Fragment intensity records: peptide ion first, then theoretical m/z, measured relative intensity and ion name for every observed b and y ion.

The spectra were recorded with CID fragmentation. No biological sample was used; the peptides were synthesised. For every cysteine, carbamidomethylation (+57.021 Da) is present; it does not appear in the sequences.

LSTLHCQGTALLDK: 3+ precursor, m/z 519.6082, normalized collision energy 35
1182.594 | 1 b11
1069.510 | 1 b10
1005.503 | 1 y9
998.472 | 1 b9
897.425 | 1 b8
845.473 | 1 y8
840.403 | 1 b7
717.414 | 5 y7
712.345 | 1 b6
705.856 | 2 b13^2+
678.851 | 100 y12^2+
660.393 | 3 y6
648.342 | 1 b12^2+
628.327 | 9 y11^2+
591.800 | 1 b11^2+
571.785 | 7 y10^2+
559.345 | 5 y5
552.314 | 2 b5
535.258 | 1 b10^2+
503.255 | 4 y9^2+
499.740 | 3 b9^2+
488.308 | 3 y4
449.216 | 1 b8^2+
423.240 | 1 y8^2+
420.705 | 3 b7^2+
415.255 | 1 b4
375.224 | 2 y3
359.211 | 1 y7^2+
356.676 | 1 b6^2+
330.700 | 1 y6^2+
302.171 | 1 b3
276.661 | 1 b5^2+
262.140 | 1 y2
244.658 | 1 y4^2+
201.123 | 7 b2
147.113 | 1 y1

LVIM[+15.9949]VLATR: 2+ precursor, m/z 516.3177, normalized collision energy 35
918.544 | 1 y8
857.516 | 2 b8
819.476 | 37 y7
756.469 | 6 b7
706.392 | 21 y6
685.432 | 14 b6
572.348 | 12 b5
559.356 | 21 y5
473.279 | 8 b4
460.288 | 24 y4
410.241 | 100 y7^2+
353.699 | 1 y6^2+
347.204 | 27 y3
326.244 | 4 b3
280.182 | 1 y5^2+
276.167 | 9 y2
213.160 | 14 b2
175.119 | 2 y1

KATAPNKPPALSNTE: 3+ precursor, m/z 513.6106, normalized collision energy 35
1089.641 | 1 b11
976.557 | 1 b10
956.505 | 1 y9
828.410 | 6 y8
808.468 | 1 b8
731.357 | 1 y7
711.415 | 9 b7
705.865 | 1 y14^2+
696.386 | 100 b14^2+
670.346 | 1 y13^2+
645.862 | 27 b13^2+
634.304 | 1 y6
619.822 | 1 y12^2+
588.840 | 6 b12^2+
584.304 | 2 y11^2+
583.320 | 4 b6
563.267 | 3 y5
545.324 | 17 b11^2+
488.782 | 7 b10^2+
478.756 | 1 y9^2+
469.277 | 1 b5
453.264 | 1 b9^2+
450.183 | 7 y4
404.737 | 3 b8^2+
372.224 | 5 b4
363.151 | 1 y3
356.211 | 9 b7^2+
301.187 | 1 b3
292.164 | 1 b6^2+
249.108 | 3 y2
235.142 | 1 b5^2+
200.139 | 1 b2
148.060 | 3 y1

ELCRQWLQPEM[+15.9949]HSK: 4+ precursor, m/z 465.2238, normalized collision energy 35
1114.546 | 1 b8
986.488 | 1 b7
985.477 | 1 y8
873.404 | 1 b6
872.393 | 1 y7
856.388 | 2 b13^2+
744.342 | 12 b11^2+
744.334 | 12 y6
728.362 | 1 y11^2+
687.324 | 1 b5
650.311 | 5 y10^2+
647.282 | 2 y5
606.303 | 2 b9^2+
586.282 | 17 y9^2+
571.261 | 1 b13^3+
559.266 | 3 b4
557.777 | 1 b8^2+
542.250 | 1 b12^3+
539.254 | 17 y12^3+
518.239 | 1 y4
493.747 | 100 b7^2+
493.242 | 100 y8^2+
485.910 | 55 y11^3+
437.205 | 22 b6^2+
436.700 | 22 y7^2+
433.877 | 3 y10^3+
403.165 | 1 b3
391.190 | 6 y9^3+
372.671 | 21 y6^2+
371.204 | 1 y3
344.166 | 1 b5^2+
329.164 | 3 y8^3+
324.145 | 1 y5^2+
291.469 | 1 y7^3+
280.136 | 1 b4^2+
259.623 | 1 y4^2+
243.134 | 2 b2
234.145 | 1 y2
216.432 | 1 y5^3+
186.106 | 1 y3^2+
173.418 | 1 y4^3+
147.113 | 1 y1

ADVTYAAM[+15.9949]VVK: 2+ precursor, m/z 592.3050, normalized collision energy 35
1112.566 | 1 y10
1037.497 | 100 b10
997.539 | 8 y9
938.429 | 26 b9
898.470 | 69 y8
839.360 | 11 b8
797.423 | 71 y7
692.325 | 13 b7
634.359 | 70 y6
621.288 | 15 b6
563.322 | 40 y5
550.251 | 30 b5
499.273 | 28 y9^2+
492.285 | 21 y4
449.739 | 5 y8^2+
399.215 | 1 y7^2+
387.187 | 22 b4
345.250 | 15 y3
286.140 | 11 b3
282.165 | 1 y5^2+
246.181 | 14 y2
187.071 | 2 b2

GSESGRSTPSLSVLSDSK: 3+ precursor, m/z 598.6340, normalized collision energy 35
1245.607 | 1 b13
1146.539 | 1 b12
1133.605 | 1 y11
1059.506 | 5 b11
1032.557 | 20 y10
946.422 | 4 b10
935.504 | 4 y9
859.390 | 1 b9
848.472 | 7 y8
825.421 | 22 y16^2+
824.395 | 6 b17^2+
780.879 | 14 b16^2+
762.338 | 44 b8
760.899 | 30 y15^2+
735.388 | 52 y7
723.365 | 21 b15^2+
717.383 | 18 y14^2+
688.873 | 4 y13^2+
679.849 | 41 b14^2+
648.356 | 28 y6
623.307 | 28 b13^2+
574.258 | 37 b6
573.773 | 37 b12^2+
567.306 | 3 y11^2+
549.288 | 100 y5
530.257 | 45 b11^2+
516.782 | 77 y10^2+
473.715 | 10 b10^2+
468.256 | 2 y9^2+
436.204 | 51 y4
430.199 | 4 b9^2+
424.740 | 5 y8^2+
418.157 | 2 b5
381.672 | 19 b8^2+
368.198 | 6 y7^2+
361.135 | 2 b4
349.172 | 14 y3
331.149 | 1 b7^2+
324.682 | 4 y6^2+
275.148 | 1 y5^2+
274.103 | 1 b3
234.145 | 11 y2
175.090 | 1 y3^2+

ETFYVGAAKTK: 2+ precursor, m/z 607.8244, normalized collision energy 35
1085.599 | 2 y10
1068.536 | 4 b10
984.551 | 15 y9
967.488 | 1 b9
839.393 | 4 b8
837.483 | 28 y8
768.356 | 2 b7
697.319 | 1 b6
674.420 | 50 y7
640.298 | 5 b5
575.351 | 100 y6
543.303 | 17 y10^2+
541.229 | 7 b4
534.772 | 2 b10^2+
518.330 | 8 y5
492.779 | 38 y9^2+
484.248 | 1 b9^2+
447.293 | 10 y4
419.245 | 4 y8^2+
378.166 | 6 b3
376.255 | 5 y3
337.713 | 1 y7^2+
288.179 | 1 y6^2+
259.668 | 1 y5^2+
248.160 | 6 y2
231.098 | 3 b2